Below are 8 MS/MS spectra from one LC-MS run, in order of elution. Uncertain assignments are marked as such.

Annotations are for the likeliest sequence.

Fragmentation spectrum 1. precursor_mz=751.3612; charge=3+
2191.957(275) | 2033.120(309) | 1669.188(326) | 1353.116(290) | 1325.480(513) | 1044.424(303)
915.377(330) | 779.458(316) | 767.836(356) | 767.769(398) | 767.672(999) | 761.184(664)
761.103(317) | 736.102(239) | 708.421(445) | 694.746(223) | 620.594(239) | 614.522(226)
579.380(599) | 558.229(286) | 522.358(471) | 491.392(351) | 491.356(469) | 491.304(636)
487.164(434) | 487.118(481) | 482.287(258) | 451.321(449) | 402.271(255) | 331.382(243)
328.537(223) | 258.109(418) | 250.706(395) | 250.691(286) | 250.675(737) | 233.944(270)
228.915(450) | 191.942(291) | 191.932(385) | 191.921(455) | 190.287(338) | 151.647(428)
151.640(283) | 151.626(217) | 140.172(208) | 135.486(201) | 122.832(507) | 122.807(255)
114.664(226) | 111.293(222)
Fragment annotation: {"y3": 579.380, "y2": 522.358, "y1": 451.321, "y4": 708.421, "b6": 915.377, "y5": 779.458, "b7": 1044.424}
Candidates:
#1 [+304.2071]-ES[+79.9663]GEGAEAEGATAEGAK[+304.2071] | strong

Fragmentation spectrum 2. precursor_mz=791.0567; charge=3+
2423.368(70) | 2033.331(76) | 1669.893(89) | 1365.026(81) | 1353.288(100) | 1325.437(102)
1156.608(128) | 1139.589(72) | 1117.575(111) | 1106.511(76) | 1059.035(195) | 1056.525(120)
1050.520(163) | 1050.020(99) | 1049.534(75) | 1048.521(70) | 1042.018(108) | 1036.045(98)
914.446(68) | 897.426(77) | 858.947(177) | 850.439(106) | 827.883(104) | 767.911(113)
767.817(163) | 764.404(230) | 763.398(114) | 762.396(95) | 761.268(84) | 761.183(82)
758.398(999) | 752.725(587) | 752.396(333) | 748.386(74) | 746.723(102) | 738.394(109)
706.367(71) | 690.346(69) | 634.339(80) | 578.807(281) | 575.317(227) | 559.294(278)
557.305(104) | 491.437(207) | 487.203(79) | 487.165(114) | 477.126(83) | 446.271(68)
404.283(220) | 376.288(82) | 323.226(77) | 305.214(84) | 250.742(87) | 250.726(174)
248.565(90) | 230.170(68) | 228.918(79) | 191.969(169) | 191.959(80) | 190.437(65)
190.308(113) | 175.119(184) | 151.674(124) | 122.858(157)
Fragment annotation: {"p-H3PO4 3+": 758.398, "y10-H3PO4 2+": 578.807, "b7 2+": 559.294, "y5": 575.317, "b1": 404.283, "y1": 175.119, "y10-H3PO4": 1156.608, "b7": 1117.575, "y5-H2O": 557.305, "y13 2+": 827.883, "tag ion": 305.214, "a1": 376.288, "y6": 690.346, "y4": 446.271}
Candidates:
#1 [+304.2071]-VPTDREDS[+79.9663]QRIDELSAR | strong

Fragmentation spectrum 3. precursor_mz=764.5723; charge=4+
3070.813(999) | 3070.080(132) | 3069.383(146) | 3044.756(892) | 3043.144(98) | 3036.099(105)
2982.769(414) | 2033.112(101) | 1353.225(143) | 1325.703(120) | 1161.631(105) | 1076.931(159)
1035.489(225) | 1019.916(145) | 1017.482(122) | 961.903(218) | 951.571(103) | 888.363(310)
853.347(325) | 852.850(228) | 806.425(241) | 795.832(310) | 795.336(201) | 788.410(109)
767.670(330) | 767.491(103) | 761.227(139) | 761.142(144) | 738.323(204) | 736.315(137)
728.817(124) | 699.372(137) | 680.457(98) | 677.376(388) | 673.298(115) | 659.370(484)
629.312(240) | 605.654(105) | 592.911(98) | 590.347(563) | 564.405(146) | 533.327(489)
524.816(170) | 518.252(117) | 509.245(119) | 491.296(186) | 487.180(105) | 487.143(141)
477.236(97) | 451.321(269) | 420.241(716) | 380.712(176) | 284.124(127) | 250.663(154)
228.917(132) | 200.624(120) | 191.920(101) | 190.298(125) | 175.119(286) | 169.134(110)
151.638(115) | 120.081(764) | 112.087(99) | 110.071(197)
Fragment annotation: {"imm F": 120.081, "b1": 420.241, "b3": 590.347, "b2": 533.327, "b4-H2O": 659.370, "b4": 677.376, "y14-H3PO4 2+ iso1": 853.347, "y15-H3PO4 2+": 888.363, "y13-H3PO4 2+ iso1": 795.832, "y1": 175.119, "b5": 806.425, "y5-H3PO4": 629.312, "y14-H3PO4 2+": 852.850, "b7": 1035.489, "y16-H3PO4 2+": 961.903, "y13-H3PO4 2+": 795.336, "imm H": 110.071, "b7-H2O": 1017.482, "y3-H3PO4 2+": 200.624, "y11-H3PO4 2+": 673.298, "b5-H2O": 788.410, "imm R-NH3": 112.087}
Candidates:
#1 [+304.2071]-DIGSENDFADDEHSTFEDNDS[+79.9663]RR | very strong

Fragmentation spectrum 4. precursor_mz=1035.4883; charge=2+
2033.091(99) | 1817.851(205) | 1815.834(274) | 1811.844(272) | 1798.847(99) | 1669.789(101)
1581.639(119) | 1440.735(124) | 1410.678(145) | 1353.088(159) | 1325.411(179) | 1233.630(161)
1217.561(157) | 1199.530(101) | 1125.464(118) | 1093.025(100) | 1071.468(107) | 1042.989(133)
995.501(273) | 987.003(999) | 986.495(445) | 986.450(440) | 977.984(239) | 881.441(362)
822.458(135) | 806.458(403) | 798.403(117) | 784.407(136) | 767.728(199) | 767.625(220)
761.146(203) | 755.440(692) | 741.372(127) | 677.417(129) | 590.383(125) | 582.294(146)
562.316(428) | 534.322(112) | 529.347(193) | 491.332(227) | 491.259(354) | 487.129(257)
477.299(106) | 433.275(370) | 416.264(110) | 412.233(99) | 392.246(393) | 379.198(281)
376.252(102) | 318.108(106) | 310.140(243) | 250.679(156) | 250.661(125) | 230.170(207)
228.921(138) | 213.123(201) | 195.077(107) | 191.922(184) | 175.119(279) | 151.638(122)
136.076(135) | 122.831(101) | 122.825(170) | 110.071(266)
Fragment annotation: {"p-H3PO4 2+ iso1": 987.003, "y6": 755.440, "p-H3PO4 2+": 986.495, "b2": 562.316, "b1": 433.275, "y1": 175.119, "y4": 529.347, "b8-H3PO4": 1217.561, "y12-H3PO4": 1410.678, "a2": 534.322, "y3": 416.264}
Candidates:
#1 [+304.2071]-QEPTC[+57.0215]NNS[+79.9663]PELQLR | moderate
#2 [+304.2071]-QEPT[+79.9663]C[+57.0215]NNSPELQLR | very weak

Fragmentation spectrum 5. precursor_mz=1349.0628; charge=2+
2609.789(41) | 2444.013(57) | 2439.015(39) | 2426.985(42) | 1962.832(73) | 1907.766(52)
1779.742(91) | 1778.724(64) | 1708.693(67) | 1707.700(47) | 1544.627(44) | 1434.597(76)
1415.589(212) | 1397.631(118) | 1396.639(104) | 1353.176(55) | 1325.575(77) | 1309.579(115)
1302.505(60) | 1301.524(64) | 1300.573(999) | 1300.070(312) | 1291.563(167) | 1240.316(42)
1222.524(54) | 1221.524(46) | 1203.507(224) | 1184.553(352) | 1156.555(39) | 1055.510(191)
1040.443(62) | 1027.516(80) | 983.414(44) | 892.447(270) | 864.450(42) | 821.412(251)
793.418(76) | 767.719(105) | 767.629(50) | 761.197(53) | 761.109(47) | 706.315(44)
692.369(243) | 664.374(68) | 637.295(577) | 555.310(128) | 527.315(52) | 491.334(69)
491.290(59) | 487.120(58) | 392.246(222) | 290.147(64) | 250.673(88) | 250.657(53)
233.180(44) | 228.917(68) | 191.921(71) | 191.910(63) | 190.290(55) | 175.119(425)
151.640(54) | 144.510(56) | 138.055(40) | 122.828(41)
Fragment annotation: {"y5": 637.295, "y1": 175.119, "b7": 1184.553, "p-H3PO4 2+": 1300.070, "b5": 892.447, "b4": 821.412, "b3": 692.369, "y11-H3PO4": 1203.507, "b1": 392.246, "y13-H3PO4": 1415.589, "b6": 1055.510, "b2": 555.310, "b9 iso1": 1397.631, "b9": 1396.639, "y16-H3PO4 iso1": 1779.742, "a6": 1027.516, "a4": 793.418, "b15-H3PO4": 1962.832, "a3": 664.374, "y15-H3PO4 iso1": 1708.693, "y16-H3PO4": 1778.724, "y2": 290.147, "y10-H3PO4": 1040.443, "a2": 527.315, "y17-H3PO4": 1907.766, "y15-H3PO4": 1707.700, "y9-H3PO4": 983.414, "y6-H3PO4": 706.315, "y14-H3PO4": 1544.627, "a5": 864.450, "a7": 1156.555}
Candidates:
#1 [+304.2071]-SYHEAYEPDYGGGYS[+79.9663]PSYDR | very strong

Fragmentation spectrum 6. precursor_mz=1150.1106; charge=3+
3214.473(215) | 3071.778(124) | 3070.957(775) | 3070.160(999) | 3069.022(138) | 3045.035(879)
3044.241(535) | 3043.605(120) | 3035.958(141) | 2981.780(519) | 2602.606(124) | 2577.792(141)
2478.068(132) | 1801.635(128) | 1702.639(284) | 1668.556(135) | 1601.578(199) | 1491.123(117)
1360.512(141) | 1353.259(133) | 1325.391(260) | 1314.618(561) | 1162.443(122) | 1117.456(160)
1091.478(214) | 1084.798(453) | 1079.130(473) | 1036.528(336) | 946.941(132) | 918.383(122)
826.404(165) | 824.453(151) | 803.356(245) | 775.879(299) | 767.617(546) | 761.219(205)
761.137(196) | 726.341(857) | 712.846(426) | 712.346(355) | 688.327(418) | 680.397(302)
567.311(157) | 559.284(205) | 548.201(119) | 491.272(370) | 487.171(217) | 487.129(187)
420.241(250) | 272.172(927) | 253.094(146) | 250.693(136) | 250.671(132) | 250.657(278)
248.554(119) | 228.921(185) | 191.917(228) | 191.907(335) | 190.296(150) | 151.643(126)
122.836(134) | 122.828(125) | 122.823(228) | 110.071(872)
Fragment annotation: {"y2": 272.172, "imm H": 110.071, "b10 2+": 726.341, "b9": 1314.618, "y6": 688.327, "b7": 1036.528, "b3": 680.397, "b11 2+": 775.879, "b1": 420.241, "y7": 803.356, "y5": 559.284, "b12 2+": 826.404, "p-H3PO4 3+": 1117.456, "b2": 567.311, "b5": 824.453, "y12-H3PO4": 1360.512, "b15-H3PO4 2+": 946.941, "y10": 1162.443, "y8": 918.383}
Candidates:
#1 [+304.2071]-DFLSGPDYDHVTGS[+79.9663]DS[+79.9663]EEDDDETGEPR | strong
#2 [+304.2071]-DFLSGPDYDHVT[+79.9663]GSDS[+79.9663]EEDDDETGEPR | very weak

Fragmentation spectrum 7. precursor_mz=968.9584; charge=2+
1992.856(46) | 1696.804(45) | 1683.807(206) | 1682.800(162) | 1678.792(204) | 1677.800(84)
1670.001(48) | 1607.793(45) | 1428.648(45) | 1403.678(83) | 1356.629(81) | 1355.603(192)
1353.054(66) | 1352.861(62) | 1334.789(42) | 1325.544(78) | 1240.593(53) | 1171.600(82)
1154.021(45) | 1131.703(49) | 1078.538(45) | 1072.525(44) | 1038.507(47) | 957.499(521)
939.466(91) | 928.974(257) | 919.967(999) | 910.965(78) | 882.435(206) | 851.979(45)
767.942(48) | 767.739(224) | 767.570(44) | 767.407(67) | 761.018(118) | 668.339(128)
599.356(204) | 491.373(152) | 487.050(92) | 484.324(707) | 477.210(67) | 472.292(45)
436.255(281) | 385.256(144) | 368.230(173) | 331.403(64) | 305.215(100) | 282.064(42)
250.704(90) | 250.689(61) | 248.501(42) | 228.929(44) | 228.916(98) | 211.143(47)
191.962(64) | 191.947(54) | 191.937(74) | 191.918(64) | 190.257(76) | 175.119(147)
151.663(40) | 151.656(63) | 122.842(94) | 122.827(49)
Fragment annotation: {"p-H3PO4 2+": 919.967, "y4": 484.324, "y9": 957.499, "b1": 436.255, "b5-H3PO4": 882.435, "y5": 599.356, "b10-H3PO4": 1355.603, "y3-NH3": 368.230, "y1": 175.119, "y3": 385.256, "b3-H3PO4": 668.339, "tag ion": 305.215, "y13-H3PO4": 1403.678, "y11": 1171.600, "b4-H3PO4": 767.407, "b9-H3PO4": 1240.593, "internal-PI": 211.143, "y10": 1072.525}
Candidates:
#1 [+304.2071]-MYS[+79.9663]VDGVSDDVPIR | very strong

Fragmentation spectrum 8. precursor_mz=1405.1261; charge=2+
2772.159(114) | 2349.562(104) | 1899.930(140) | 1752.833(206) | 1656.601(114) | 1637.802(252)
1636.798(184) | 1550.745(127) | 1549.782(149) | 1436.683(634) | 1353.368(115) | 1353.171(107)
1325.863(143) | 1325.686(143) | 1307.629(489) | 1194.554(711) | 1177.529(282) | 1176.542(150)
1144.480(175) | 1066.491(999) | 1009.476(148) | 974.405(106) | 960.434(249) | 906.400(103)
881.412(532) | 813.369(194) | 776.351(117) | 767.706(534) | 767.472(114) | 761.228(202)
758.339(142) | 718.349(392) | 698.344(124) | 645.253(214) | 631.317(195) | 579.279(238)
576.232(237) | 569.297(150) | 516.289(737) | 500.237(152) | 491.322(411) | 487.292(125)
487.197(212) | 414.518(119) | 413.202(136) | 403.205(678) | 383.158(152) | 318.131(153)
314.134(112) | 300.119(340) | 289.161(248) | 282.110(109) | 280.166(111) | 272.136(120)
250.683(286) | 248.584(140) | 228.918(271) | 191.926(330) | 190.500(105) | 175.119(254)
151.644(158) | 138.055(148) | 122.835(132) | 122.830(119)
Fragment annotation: {"y9": 1066.491, "y4": 516.289, "y10": 1194.554, "y3": 403.205, "y12": 1436.683, "y7": 881.412, "y11": 1307.629, "y6": 718.349, "b3-H2O": 300.119, "y10-NH3": 1177.529, "y1": 175.119, "y14 iso1": 1637.802, "b9-H3PO4": 960.434, "y2": 289.161, "internal-PTDFD": 576.232, "y5": 631.317, "b8-H3PO4": 813.369, "y14": 1636.798, "b3": 318.131, "b5-H3PO4": 500.237, "y10-H2O": 1176.542, "y8": 1009.476, "b4-H2O": 413.202, "b7-H3PO4": 698.344, "y2-NH3": 272.136, "internal-PTD": 314.134}
Candidates:
#1 [+42.0106]-SSTLS[+79.9663]PTDFDSLEIQGQYSDINNR | strong

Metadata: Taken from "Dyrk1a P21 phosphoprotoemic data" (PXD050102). The sample material stems from Mus musculus. Sample conditions: material: whole brain; time: postnatal day 21; extract: phosphopeptide immunoaffinity enrichment. The peptides result from digestion with trypsin. Instrument: Orbitrap Fusion; fragmentation: HCD.